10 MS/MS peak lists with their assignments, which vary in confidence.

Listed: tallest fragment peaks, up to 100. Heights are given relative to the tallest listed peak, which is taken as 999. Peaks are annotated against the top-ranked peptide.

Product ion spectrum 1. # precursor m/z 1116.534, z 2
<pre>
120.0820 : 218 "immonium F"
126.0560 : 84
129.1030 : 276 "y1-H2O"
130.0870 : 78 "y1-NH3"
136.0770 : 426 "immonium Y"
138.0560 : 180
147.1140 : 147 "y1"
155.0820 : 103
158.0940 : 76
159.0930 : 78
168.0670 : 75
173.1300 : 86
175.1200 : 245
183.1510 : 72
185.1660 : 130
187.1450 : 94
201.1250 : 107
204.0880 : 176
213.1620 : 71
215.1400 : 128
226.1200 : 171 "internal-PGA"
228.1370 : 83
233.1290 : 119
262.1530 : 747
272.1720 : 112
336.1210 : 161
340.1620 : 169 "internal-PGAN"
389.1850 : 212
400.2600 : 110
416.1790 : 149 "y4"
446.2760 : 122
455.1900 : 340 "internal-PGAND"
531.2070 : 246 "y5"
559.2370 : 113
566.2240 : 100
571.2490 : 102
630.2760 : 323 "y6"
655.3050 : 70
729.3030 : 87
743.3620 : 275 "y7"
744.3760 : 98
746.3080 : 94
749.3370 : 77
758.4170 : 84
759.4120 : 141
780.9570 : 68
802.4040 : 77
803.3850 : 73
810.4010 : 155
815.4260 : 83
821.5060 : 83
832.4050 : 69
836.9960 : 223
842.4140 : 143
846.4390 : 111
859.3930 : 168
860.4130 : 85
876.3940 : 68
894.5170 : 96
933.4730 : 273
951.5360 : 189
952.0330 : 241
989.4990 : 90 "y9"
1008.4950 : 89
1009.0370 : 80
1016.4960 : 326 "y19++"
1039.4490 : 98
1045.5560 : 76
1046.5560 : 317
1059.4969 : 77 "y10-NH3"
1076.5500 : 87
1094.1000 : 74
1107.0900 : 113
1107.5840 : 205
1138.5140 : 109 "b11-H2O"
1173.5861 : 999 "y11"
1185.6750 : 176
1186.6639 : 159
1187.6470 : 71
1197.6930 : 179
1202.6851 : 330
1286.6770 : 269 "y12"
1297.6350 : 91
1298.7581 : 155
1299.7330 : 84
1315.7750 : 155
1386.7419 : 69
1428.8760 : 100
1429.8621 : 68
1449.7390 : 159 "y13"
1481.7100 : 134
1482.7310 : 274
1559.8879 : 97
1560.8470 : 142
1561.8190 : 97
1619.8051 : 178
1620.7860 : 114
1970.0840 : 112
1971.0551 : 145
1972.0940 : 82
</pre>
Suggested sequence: AEPGANDQYLPSFVIVDDN(-nh3)GK (confidence 0.70)

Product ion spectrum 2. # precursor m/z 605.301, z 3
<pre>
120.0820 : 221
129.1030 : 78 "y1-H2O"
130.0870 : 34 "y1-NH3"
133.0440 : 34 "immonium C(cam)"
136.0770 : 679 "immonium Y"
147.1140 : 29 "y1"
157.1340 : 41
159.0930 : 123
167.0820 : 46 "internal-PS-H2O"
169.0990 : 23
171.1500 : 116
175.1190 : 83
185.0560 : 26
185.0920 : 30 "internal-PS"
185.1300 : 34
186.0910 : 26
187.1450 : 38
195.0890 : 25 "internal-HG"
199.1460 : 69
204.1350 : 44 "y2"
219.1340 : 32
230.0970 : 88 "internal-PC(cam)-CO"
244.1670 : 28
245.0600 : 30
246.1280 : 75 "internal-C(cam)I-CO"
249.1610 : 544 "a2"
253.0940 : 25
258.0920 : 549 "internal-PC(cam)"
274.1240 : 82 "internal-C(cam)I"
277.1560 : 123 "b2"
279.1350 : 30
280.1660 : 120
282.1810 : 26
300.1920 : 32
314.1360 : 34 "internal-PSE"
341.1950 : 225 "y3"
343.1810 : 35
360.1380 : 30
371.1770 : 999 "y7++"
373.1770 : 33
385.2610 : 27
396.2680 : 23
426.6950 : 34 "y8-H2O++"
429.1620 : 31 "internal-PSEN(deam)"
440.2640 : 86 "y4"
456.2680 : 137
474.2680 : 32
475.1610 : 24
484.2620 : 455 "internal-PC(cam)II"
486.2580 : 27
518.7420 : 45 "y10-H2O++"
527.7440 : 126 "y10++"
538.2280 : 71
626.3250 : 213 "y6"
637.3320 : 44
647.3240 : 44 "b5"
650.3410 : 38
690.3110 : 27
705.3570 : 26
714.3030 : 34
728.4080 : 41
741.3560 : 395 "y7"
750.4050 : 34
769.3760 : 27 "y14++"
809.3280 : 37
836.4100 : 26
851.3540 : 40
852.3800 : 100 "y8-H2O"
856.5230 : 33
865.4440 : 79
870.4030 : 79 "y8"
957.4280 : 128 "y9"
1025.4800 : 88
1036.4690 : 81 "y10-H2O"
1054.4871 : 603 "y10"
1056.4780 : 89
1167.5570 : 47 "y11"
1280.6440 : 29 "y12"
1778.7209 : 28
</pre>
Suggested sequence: LYPC(cam)IIPSEN(deam)GEVHGK (confidence 0.99)

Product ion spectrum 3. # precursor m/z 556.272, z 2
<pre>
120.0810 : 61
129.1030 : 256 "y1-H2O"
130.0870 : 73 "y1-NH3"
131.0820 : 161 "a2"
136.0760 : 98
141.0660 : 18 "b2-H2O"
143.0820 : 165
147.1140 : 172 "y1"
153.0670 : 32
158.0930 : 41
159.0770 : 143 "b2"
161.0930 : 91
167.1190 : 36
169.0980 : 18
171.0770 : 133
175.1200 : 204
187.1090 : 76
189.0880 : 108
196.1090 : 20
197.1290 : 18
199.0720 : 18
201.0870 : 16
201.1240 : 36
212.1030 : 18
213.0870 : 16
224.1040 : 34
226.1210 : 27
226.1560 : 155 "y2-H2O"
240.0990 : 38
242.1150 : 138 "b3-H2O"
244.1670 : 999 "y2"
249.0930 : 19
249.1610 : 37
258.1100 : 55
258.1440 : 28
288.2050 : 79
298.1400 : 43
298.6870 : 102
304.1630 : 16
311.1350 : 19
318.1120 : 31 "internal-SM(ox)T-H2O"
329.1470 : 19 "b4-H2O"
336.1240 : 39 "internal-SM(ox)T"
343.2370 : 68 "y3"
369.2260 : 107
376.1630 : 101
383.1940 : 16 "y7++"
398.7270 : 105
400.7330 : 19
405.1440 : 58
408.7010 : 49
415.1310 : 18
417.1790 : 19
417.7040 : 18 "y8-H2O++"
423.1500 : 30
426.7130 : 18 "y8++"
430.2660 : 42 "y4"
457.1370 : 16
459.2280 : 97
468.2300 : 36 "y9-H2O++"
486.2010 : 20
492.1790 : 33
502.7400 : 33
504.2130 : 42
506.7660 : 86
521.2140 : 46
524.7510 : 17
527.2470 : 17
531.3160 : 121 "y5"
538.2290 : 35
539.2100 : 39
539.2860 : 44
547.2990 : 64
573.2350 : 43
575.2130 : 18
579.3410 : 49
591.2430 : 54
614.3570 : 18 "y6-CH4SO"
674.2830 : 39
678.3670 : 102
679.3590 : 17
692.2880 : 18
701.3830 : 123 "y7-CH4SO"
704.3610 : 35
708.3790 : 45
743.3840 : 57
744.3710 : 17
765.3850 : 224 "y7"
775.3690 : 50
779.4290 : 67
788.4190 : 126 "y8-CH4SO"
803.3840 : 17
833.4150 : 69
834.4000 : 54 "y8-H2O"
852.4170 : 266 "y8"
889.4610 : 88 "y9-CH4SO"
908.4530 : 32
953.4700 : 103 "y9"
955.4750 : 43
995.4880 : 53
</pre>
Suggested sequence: ASTSSM(ox)TSVPK (confidence 0.99)

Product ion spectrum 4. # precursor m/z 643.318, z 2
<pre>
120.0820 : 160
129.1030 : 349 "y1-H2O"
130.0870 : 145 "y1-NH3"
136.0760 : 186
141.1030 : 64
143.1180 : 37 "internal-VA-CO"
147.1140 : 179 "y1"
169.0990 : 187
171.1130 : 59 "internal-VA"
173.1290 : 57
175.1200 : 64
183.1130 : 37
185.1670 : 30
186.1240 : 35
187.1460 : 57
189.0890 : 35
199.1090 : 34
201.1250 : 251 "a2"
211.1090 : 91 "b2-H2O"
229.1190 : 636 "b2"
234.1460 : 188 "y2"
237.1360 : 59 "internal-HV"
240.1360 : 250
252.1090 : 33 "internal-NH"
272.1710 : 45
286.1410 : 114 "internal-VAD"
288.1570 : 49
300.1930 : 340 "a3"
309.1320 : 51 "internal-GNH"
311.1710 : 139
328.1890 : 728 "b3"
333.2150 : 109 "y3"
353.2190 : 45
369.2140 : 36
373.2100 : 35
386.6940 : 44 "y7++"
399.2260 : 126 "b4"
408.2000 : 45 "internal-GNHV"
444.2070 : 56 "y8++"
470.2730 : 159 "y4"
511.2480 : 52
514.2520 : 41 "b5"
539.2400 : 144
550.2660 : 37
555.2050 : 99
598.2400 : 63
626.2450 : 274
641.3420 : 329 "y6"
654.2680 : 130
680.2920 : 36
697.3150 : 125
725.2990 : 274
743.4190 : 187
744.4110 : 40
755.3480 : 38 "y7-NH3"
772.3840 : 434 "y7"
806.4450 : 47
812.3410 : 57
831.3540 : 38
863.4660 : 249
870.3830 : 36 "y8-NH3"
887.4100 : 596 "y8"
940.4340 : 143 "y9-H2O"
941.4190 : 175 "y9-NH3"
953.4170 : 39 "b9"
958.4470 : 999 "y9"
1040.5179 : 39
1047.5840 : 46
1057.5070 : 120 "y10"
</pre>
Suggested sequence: (fo)-SLVADMGNHVSK (confidence 0.75) or S(fo)LVADMGNHVSK (confidence 0.15)
The doubt is over which residue is modified.

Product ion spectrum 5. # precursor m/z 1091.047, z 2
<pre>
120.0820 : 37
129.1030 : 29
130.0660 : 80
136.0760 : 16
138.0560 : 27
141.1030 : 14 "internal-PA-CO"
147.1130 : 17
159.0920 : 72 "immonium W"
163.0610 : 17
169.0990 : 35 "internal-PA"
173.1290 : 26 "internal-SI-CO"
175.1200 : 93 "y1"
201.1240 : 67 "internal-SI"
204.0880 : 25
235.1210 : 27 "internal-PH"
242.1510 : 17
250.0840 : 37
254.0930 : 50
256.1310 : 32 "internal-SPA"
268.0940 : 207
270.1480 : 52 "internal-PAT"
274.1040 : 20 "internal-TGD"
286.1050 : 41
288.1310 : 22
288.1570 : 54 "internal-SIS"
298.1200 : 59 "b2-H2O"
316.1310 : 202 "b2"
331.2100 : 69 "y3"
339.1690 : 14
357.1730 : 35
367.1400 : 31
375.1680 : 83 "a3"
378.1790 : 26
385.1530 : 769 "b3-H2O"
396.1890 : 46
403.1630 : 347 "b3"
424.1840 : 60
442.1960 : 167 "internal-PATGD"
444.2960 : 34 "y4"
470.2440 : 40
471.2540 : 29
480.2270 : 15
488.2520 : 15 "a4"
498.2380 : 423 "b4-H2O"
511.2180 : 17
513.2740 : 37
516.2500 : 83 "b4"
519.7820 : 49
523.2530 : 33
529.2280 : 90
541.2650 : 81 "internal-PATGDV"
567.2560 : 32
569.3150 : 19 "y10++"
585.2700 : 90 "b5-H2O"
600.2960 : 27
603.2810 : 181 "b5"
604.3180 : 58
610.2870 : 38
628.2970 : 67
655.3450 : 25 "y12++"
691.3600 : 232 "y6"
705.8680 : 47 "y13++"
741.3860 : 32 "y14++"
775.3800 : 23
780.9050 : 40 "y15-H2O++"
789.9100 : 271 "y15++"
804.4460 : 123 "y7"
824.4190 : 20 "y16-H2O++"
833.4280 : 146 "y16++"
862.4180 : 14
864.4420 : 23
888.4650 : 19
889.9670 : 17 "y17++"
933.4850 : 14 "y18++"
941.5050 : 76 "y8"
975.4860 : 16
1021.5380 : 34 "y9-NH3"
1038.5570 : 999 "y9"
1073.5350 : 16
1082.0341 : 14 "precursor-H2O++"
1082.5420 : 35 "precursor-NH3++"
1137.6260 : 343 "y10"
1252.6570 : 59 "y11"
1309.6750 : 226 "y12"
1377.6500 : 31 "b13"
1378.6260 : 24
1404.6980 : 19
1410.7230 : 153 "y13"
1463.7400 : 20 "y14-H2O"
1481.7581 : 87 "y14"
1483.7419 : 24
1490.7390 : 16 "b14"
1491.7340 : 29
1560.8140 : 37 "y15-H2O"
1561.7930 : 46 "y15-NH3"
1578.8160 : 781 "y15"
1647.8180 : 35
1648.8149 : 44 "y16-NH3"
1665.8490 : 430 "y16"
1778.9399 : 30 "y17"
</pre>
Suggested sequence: (fo)-TWSISPATGDVPHLSC(cam)LGVR (confidence 0.85)

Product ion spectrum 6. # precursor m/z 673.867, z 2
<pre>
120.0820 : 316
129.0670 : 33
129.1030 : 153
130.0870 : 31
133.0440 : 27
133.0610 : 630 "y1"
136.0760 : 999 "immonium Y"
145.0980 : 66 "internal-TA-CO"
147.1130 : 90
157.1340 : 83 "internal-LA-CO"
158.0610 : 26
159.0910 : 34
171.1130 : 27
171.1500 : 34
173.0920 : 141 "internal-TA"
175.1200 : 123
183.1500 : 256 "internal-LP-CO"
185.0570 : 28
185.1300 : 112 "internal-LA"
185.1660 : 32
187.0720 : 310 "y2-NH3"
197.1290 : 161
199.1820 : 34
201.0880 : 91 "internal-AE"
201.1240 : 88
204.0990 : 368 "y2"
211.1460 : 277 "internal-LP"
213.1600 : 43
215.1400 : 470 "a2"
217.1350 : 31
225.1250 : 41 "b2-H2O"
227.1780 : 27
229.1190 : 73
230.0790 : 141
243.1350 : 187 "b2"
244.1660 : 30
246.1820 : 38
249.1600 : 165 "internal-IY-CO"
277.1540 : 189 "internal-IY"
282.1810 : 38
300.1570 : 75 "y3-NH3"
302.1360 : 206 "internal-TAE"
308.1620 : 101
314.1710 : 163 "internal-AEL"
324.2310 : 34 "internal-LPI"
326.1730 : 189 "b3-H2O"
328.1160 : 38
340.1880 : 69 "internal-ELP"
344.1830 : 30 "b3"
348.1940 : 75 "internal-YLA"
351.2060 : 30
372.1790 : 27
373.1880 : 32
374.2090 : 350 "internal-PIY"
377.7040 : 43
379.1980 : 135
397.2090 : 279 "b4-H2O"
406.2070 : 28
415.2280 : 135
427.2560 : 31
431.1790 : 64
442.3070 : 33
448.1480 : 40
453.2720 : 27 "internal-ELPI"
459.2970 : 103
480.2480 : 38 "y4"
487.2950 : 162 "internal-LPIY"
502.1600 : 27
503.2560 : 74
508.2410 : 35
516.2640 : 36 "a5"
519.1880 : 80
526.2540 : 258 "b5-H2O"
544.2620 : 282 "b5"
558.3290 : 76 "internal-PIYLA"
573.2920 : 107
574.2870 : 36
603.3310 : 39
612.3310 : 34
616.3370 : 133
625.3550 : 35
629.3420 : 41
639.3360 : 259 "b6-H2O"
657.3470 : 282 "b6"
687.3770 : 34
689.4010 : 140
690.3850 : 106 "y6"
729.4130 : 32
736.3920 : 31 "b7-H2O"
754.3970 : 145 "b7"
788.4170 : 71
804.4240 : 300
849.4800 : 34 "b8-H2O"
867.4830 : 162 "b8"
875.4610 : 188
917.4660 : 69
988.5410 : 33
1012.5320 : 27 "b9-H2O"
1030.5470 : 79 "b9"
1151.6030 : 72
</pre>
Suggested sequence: EITAELPIYLAN (confidence 0.99)

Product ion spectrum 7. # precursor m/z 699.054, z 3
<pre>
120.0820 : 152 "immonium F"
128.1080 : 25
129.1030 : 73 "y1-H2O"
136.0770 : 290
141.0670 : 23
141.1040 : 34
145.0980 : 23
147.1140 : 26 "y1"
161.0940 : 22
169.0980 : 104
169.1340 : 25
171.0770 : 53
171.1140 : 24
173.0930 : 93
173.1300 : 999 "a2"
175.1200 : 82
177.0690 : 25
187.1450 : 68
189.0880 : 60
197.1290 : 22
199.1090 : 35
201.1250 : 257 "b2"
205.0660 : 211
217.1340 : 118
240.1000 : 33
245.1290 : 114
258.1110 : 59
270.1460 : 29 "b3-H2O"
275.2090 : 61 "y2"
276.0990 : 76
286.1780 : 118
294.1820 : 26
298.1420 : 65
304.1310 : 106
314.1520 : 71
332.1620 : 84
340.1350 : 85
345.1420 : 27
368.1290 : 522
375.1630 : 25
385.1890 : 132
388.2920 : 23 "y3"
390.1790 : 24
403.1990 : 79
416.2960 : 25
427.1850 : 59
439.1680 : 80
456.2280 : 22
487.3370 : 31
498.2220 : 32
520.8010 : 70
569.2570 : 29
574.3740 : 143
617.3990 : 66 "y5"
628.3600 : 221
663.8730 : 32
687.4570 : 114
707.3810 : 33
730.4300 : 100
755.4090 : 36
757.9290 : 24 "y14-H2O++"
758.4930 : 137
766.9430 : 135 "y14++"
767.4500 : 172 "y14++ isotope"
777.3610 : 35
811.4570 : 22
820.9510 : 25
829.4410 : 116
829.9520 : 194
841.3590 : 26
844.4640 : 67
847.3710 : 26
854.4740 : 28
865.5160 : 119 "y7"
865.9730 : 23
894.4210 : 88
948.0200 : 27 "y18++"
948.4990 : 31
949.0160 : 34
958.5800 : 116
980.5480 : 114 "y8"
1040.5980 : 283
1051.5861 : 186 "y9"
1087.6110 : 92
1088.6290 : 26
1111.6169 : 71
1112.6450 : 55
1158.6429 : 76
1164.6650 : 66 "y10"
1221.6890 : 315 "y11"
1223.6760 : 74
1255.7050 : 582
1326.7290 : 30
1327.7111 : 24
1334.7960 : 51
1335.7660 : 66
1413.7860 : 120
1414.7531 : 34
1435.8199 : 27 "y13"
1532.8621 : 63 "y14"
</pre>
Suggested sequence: SLSTSSPTLGLADTFTQLKK (confidence 0.99)

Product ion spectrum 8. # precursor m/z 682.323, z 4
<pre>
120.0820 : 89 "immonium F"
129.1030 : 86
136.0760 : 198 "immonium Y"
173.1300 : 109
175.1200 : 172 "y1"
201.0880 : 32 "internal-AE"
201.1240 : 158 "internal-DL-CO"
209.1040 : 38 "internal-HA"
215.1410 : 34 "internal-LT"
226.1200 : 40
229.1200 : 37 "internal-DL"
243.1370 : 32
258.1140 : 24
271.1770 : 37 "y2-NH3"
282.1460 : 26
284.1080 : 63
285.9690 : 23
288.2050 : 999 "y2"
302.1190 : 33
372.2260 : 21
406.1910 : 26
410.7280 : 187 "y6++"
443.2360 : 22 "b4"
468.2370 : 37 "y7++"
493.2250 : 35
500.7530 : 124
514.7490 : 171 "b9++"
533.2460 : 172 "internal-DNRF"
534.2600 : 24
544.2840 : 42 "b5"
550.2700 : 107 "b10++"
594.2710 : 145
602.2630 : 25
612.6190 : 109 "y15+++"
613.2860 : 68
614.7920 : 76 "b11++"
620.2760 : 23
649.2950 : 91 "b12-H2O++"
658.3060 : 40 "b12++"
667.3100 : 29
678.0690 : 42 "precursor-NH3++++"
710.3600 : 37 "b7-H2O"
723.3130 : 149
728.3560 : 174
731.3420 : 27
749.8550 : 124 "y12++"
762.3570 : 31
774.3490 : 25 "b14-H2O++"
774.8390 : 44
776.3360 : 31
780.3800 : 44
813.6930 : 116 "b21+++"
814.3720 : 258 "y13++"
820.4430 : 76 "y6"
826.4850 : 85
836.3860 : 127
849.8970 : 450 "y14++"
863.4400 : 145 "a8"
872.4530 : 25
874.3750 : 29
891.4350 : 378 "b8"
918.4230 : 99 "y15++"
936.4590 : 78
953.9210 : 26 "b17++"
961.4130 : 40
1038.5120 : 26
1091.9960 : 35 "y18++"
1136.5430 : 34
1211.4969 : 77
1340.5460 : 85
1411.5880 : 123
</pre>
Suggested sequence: M(ox)T(-h2o)VLTPSYHAESYSPEDNRFDLR (confidence 0.65) or M(ox)TVLT(-h2o)PSYHAESYSPEDNRFDLR (confidence 0.20)
The doubt is over which residue is modified.

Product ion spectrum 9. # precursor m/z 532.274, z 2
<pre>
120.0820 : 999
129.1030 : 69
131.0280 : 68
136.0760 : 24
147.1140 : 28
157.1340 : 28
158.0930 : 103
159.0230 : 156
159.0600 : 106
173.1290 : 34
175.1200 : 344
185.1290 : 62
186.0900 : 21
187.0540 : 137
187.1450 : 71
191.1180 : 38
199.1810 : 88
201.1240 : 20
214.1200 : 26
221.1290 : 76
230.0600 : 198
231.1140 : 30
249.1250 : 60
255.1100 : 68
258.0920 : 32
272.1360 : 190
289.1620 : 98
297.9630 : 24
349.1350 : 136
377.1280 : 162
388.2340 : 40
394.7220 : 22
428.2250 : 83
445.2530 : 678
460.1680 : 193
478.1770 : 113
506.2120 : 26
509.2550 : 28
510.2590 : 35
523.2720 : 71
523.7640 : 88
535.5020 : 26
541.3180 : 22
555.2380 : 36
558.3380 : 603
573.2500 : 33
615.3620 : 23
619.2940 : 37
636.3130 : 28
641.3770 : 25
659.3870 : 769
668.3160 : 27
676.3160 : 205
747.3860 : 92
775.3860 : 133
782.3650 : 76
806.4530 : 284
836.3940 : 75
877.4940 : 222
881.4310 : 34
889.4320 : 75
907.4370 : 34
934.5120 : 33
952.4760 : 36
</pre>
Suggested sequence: not identified

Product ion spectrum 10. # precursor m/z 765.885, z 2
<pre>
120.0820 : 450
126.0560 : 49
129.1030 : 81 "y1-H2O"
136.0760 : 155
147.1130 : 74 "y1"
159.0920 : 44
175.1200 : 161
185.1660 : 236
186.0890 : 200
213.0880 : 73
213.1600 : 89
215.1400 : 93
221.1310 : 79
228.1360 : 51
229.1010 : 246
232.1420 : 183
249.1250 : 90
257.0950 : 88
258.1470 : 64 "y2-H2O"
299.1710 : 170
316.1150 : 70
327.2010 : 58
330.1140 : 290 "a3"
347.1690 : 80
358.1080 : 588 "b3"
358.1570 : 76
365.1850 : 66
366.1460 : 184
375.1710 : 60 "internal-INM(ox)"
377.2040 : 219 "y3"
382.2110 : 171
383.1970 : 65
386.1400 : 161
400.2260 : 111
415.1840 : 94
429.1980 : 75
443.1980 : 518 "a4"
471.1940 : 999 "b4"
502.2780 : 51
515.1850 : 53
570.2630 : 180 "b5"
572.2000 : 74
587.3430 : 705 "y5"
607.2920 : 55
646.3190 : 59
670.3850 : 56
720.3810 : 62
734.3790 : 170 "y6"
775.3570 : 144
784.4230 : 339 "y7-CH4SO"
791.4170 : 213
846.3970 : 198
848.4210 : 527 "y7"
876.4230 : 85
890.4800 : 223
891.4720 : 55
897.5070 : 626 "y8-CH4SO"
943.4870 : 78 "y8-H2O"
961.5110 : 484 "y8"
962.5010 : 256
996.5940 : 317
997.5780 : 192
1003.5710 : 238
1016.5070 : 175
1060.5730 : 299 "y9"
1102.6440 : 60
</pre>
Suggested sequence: C(pyrocam)DVIVINM(ox)PLTEK (confidence 0.70)

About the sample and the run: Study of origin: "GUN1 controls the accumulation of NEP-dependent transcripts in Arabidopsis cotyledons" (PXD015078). The analysed material came from Arabidopsis thaliana. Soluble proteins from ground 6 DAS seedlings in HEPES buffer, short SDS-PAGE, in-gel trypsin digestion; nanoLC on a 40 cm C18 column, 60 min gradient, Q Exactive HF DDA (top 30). Protease for the digest: trypsin.